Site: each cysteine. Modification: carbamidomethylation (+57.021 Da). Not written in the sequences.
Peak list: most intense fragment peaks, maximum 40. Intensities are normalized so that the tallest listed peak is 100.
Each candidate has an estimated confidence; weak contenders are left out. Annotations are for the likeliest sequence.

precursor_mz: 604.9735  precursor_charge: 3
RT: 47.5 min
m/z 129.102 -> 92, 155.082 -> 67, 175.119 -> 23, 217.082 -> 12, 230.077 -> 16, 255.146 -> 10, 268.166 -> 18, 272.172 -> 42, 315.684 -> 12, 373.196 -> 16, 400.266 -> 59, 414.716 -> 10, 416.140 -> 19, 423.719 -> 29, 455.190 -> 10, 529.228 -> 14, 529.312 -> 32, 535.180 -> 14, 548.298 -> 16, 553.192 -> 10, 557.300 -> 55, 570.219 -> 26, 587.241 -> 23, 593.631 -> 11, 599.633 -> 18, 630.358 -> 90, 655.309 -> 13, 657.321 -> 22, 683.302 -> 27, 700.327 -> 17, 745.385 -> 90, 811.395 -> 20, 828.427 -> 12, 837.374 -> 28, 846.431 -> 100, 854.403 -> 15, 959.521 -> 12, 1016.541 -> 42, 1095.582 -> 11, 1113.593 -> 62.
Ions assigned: 175.119 [y1], 272.172 [y2], 400.266 [y3], 529.312 [y4], 630.358 [y5], 315.684 [y5++], 745.385 [y6], 373.196 [y6++], 846.431 [y7], 423.719 [y7++], 959.521 [y8], 1016.541 [y9], 1113.593 [y10], 557.300 [y10++], 587.241 [b5], 700.327 [b6], 854.403 [b8], 255.146 [y2-NH3], 828.427 [y7-H2O], 414.716 [y7-H2O++], 1095.582 [y10-H2O], 548.298 [y10-H2O++], 455.190 [b4-NH3], 570.219 [b5-NH3], 683.302 [b6-NH3], 837.374 [b8-NH3], 811.395 [b15-NH3++], 155.082 [internal-PG], 217.082 [internal-TD], 230.077 [internal-ND], 268.166 [internal-LPG], 416.140 [internal-GEND]
Top candidate: [+43.0058]-KGENDLPGLTDTEKPR (good, 85%)
Formula: C75H125N23O29 | Theoretical neutral mass: 1811.9014 Da | Explained intensity: 84% | Precursor neutral mass: 1811.899 Da | Residues whose order the peaks leave open: K1-D5

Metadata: Species sampled: Arabidopsis thaliana. The sample: material: seedlings; genotype: expressing LTi6b-GFP; treatment: control bait LTi6b-GFP; time: 10 days old; extract: GFP-Trap immunoprecipitation, on-bead trypsin digest. Proteolytic enzyme: trypsin. Peptides were fragmented with HCD and the spectra were recorded on Q Exactive.